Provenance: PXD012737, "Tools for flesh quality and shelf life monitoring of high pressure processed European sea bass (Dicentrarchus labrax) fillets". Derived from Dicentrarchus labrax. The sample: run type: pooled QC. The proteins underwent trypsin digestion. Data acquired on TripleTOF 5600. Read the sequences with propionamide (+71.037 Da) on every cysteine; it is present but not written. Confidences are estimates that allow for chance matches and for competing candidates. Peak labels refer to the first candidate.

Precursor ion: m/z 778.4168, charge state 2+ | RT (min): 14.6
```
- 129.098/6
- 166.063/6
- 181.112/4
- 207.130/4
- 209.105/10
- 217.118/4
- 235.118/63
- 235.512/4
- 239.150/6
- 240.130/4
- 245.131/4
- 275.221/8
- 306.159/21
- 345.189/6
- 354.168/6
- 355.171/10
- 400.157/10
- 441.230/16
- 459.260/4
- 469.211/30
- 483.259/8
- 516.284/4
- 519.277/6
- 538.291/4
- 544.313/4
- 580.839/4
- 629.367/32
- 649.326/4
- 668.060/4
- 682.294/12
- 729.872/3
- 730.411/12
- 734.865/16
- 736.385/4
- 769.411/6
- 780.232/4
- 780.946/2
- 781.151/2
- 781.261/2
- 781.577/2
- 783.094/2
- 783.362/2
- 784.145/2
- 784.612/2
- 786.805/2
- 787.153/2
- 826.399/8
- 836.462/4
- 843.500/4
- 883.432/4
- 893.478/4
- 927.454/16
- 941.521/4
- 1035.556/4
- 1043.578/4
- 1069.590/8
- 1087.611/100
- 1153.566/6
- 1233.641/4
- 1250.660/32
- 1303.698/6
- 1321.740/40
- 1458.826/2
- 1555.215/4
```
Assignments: 629.367 = y5, 730.411 = y6, 843.500 = y7, 1087.611 = y9, 544.313 = y9++, 1250.660 = y10, 1321.740 = y11, 235.118 = b2, 306.159 = b3, 469.211 = b4, 927.454 = b8, 1153.566 = b10, 1069.590 = y9-H2O, 1233.641 = y10-NH3, 1303.698 = y11-H2O, 769.411 = precursor-H2O++, 209.105 = int(HA), 245.131 = int(PF), 459.260 = int(PFLT), 483.259 = int(PEQK)
First choice: PHAYPFLTPEQKK
Assignment confidence: 0.99
Alternatives: n/a
Modified residues: none
Formula: C74H110N18O19
Intensity explained: 66%
Bond coverage: 7 of 12
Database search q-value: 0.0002
Observed mass: 1554.819 Da
Residues the ladder does not order: P1-H2, P5-F6, P9-E10, Q11-K13